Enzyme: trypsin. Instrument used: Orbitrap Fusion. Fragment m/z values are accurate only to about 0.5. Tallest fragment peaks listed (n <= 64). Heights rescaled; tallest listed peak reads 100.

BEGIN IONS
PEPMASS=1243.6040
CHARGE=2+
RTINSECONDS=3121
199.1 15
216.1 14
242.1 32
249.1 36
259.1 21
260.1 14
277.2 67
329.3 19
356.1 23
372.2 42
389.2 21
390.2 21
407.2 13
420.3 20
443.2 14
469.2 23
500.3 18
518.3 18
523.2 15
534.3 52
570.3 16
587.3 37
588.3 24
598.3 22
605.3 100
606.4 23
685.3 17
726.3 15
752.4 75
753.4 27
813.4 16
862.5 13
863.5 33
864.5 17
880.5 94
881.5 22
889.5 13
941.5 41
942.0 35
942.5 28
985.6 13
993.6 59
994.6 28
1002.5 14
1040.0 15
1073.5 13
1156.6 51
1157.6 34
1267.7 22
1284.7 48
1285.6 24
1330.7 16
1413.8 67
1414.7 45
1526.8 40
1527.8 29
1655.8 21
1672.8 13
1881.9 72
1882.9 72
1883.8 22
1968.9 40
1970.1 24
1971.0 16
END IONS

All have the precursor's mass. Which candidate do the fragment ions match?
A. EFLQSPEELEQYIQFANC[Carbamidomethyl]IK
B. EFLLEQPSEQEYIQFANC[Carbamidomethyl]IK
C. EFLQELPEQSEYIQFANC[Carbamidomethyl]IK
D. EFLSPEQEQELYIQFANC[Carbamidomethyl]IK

EFLQSPEELEQYIQFANC[Carbamidomethyl]IK, choice A.

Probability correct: 99%
Assigned peaks: 420.3 y3, 534.3 y4, 752.4 y6, 880.5 y7, 993.6 y8, 1156.6 y9, 1284.7 y10, 1413.8 y11, 1526.8 y12, 1655.8 y13, 1881.9 y15, 941.5 y15²⁺, 1968.9 y16, 277.2 b2, 390.2 b3, 518.3 b4, 1073.5 b9, 1330.7 b11, 862.5 y7-H2O, 863.5 y7-NH3, 1267.7 y10-NH3, 259.1 b2-H2O, 372.2 b3-H2O, 500.3 b4-H2O, 685.3 b6-NH3, 813.4 b7-H2O, 249.1 a2, 587.3 b5-H2O or y5-H2O, 605.3 y5 or b5, 753.4 y6 iso1, 864.5 y7-NH3 iso1, 881.5 y7 iso1, 994.6 y8 iso1, 1157.6 y9 iso1, 1285.6 y10 iso1, 1414.7 y11 iso1, 1527.8 y12 iso1, 1882.9 y15 iso1, 1970.1 y16 iso1